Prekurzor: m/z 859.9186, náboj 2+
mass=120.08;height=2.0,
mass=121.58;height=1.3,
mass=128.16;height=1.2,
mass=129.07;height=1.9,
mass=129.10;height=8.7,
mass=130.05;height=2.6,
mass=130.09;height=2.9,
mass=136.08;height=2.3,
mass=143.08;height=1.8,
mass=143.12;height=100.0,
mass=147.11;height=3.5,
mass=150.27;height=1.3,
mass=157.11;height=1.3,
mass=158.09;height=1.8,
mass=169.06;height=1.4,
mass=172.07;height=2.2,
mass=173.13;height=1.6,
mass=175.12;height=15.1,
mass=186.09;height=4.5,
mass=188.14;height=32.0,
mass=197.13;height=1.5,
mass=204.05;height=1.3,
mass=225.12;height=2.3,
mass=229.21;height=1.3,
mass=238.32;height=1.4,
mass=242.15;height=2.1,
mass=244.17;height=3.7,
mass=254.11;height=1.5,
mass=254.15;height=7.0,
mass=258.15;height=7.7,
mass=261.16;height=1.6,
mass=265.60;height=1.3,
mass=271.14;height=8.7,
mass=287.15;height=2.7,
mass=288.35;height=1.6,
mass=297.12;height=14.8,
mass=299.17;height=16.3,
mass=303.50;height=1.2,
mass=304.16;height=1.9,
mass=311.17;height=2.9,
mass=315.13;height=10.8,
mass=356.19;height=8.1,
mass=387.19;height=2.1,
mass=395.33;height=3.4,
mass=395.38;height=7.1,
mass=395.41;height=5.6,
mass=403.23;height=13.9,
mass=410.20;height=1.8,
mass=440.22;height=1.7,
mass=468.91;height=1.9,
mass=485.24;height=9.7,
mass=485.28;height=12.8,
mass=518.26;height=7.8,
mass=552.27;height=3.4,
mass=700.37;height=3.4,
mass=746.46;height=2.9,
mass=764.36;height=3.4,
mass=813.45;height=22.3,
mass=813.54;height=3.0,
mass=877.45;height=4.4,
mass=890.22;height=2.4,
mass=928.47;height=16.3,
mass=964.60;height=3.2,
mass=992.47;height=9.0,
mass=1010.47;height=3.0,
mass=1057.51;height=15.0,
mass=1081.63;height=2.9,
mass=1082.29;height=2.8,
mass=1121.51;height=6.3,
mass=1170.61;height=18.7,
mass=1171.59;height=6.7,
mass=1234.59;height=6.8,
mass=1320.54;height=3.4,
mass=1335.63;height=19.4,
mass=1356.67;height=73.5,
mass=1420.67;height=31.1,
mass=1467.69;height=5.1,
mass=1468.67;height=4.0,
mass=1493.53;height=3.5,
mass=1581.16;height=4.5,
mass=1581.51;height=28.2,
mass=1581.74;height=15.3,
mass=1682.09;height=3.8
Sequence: [+57.0215]-LQGELEDLM[+15.9949]VDVER
Conf.: moderate, 75%
Lower-ranked matches: none
Explained peaks:
143.12	a1+
1356.67	y12-CH4SO+
1420.67	y12+
813.45	y7-CH4SO+
1170.61	y10-CH4SO+
299.17	b2+
928.47	y8-CH4SO+
175.12	y1+
1057.51	y9-CH4SO+
297.12	int. QGE-H2O
403.23	y3+
315.13	int. QGE
485.24	b4+
992.47	y8+
356.19	b3+
518.26	y4+
1234.59	y10+
1121.51	y9+
877.45	y7+
764.36	y6+
700.37	y6-CH4SO+
304.16	y2+
158.09	y1-NH3+
157.11	y1-H2O+

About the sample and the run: Taxonomy: Schistosoma mansoni. Recorded for this sample: material: esophageal fragment; time: adult, 45 days after mouse infection. Proteolysis was carried out with trypsin.